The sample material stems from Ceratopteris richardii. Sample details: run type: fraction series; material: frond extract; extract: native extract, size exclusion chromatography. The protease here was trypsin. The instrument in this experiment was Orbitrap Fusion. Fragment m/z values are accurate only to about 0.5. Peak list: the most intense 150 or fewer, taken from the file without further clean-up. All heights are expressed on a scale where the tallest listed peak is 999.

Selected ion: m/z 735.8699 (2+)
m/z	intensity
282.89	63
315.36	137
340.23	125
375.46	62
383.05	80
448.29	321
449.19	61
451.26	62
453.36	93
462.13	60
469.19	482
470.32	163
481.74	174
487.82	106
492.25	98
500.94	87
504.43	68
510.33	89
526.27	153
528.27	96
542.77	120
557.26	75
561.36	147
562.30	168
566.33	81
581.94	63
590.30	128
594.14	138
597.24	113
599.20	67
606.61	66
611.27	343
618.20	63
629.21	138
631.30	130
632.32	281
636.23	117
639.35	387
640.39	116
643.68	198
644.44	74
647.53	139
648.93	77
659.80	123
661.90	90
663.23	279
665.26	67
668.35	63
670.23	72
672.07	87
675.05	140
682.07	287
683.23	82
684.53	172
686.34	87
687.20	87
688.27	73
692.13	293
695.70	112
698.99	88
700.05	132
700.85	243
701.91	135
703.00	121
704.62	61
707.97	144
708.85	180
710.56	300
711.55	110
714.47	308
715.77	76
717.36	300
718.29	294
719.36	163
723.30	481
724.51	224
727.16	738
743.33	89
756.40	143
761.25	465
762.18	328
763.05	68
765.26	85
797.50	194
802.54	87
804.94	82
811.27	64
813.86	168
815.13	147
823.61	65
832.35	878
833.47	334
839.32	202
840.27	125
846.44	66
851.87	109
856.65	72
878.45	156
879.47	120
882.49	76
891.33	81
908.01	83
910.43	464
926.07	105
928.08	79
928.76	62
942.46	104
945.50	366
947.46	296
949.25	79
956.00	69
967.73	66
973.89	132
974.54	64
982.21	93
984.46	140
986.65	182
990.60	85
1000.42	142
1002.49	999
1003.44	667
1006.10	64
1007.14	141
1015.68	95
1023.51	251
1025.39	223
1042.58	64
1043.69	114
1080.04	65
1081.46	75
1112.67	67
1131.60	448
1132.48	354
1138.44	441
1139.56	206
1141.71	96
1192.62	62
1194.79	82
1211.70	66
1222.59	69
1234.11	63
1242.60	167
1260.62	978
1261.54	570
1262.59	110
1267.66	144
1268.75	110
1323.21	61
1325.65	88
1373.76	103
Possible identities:
#1 PLEEGLAEAIDEGK, confident
Modified residues: none | Formula: C63H103N15O25 | Calculated monoisotopic mass: 1469.7250 Da | Explained intensity: 45% | Species: Ceratopteris richardii | Precursor neutral mass: 1469.725 Da | Stretches of unproven order: G13-K14
Fragment matches: 448.29 (y4) | 561.36 (y5) | 632.32 (y6) | 761.25 (y7) | 832.35 (y8) | 945.50 (y9) | 1002.49 (y10) | 1131.60 (y11) | 566.33 (y11++) | 1260.62 (y12) | 1373.76 (y13) | 340.23 (b3) | 469.19 (b4) | 526.27 (b5) | 639.35 (b6) | 839.32 (b8) | 910.43 (b9) | 1023.51 (b10) | 1138.44 (b11) | 1267.66 (b12) | 743.33 (y7-H2O) | 984.46 (y10-H2O) | 1242.60 (y12-H2O) | 451.26 (b4-H2O) | 882.49 (a9) | 727.16 (p-H2O++) | 449.19 (y4 isotope) | 470.32 (b4 isotope) | 640.39 (b6 isotope) | 833.47 (y8 isotope) | 840.27 (b8 isotope) | 1003.44 (y10 isotope) | 1132.48 (y11 isotope) | 1139.56 (b11 isotope) | 1261.54 (y12 isotope) | 1268.75 (b12 isotope)